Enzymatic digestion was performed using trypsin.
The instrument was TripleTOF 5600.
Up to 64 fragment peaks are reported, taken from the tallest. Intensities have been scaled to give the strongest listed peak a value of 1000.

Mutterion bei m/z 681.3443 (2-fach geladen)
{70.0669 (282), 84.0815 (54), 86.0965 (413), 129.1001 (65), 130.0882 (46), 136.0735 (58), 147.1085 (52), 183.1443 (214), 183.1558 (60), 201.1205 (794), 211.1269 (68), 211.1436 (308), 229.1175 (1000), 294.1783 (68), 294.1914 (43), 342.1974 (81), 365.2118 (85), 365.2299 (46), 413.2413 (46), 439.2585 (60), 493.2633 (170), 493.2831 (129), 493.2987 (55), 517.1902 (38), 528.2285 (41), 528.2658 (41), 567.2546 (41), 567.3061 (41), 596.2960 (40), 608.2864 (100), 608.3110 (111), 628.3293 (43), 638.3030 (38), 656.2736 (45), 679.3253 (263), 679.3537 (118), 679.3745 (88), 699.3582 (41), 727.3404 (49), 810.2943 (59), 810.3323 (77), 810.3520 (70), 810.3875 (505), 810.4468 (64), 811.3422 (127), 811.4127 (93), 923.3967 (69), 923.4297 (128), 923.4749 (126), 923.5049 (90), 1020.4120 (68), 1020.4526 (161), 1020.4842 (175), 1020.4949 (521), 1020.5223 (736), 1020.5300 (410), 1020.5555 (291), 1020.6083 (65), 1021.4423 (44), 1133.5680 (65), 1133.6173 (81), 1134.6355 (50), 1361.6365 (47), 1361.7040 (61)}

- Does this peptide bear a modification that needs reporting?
  None.

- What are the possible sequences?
  DILPLMADGAAFK 99%

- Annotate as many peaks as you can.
  immonium P at 70.0669 | immonium K-NH3 at 84.0815 | immonium L/I at 86.0965 | y1-H2O at 129.1001 | y1-NH3 at 130.0882 | y1 at 147.1085 | a2 at 201.1205 | LP internal at 211.1436 | b2 at 229.1175 | y2 at 294.1783 | b3 at 342.1974 | y3 at 365.2118 | b4 at 439.2585 | y5 at 493.2831 | y11++ at 567.3061 | y6 at 608.3110 | y7 at 679.3537 | y8 at 810.3875 | y9 at 923.4749 | y10 at 1020.5223 | y11 at 1133.6173 | y11 iso1 at 1134.6355 | p at 1361.7040

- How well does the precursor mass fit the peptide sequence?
  Theoretical m/z = 681.3603, thus error = -23.5 ppm.

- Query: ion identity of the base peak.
  m/z 229.1175 is due to b2, that is, the first 2 residues (DI), charge 1+.

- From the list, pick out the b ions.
  b2, b3 and b4.

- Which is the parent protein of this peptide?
  Adenine phosphoribosyltransferase (apt, A0AAW9ZIF6, Limosilactobacillus reuteri), residues 24 to 36.